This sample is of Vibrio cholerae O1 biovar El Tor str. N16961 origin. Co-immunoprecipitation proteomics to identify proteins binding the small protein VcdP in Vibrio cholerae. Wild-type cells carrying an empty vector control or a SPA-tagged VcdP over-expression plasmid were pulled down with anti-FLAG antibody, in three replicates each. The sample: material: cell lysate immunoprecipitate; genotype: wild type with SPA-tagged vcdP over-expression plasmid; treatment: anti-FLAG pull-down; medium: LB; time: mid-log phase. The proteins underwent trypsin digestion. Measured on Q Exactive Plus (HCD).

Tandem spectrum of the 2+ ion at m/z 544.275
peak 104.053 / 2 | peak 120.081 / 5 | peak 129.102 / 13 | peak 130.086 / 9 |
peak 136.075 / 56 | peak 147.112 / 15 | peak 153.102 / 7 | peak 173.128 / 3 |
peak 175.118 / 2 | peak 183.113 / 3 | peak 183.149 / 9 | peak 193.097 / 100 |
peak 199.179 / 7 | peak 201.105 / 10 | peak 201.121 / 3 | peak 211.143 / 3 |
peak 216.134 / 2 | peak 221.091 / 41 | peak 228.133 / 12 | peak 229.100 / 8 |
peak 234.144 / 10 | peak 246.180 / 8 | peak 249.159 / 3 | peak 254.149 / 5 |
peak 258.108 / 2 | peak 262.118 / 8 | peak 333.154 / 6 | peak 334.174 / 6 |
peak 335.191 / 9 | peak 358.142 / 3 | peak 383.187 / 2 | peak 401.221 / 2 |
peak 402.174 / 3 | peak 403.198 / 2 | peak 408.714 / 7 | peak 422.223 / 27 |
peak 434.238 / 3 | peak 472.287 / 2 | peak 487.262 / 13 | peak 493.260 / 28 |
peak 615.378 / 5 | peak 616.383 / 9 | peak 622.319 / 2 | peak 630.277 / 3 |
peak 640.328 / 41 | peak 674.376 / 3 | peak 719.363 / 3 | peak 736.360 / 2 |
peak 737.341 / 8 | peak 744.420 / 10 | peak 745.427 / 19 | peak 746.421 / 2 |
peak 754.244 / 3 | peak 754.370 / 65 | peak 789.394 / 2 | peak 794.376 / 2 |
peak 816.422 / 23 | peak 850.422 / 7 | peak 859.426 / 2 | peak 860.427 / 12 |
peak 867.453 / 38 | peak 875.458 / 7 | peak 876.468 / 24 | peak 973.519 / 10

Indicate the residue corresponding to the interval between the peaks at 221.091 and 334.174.
The spacing of 113.083 matches leucine or isoleucine (L/I), whose residue mass is 113.084.

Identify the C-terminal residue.
K, that is, lysine.

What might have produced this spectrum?
GYLNFASTSK
Chance of being right: 0.99
Runners-up: none

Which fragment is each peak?
* 193.097 = a2
* 754.370 = y7
* 136.075 = Y immonium
* 640.328 = y6
* 221.091 = b2
* 867.453 = y8
* 493.260 = y5
* 422.223 = y4
* 147.112 = y1
* 129.102 = y1-H2O
* 228.133 = LN internal
* 234.144 = y2
* 130.086 = y1-NH3
* 335.191 = y3
* 262.118 = NF internal
* 737.341 = y7-NH3
* 850.422 = y8-NH3
* 333.154 = NFA internal
* 334.174 = b3
* 120.081 = F immonium
* 736.360 = y7-H2O
* 622.319 = y6-H2O
* 216.134 = y2-H2O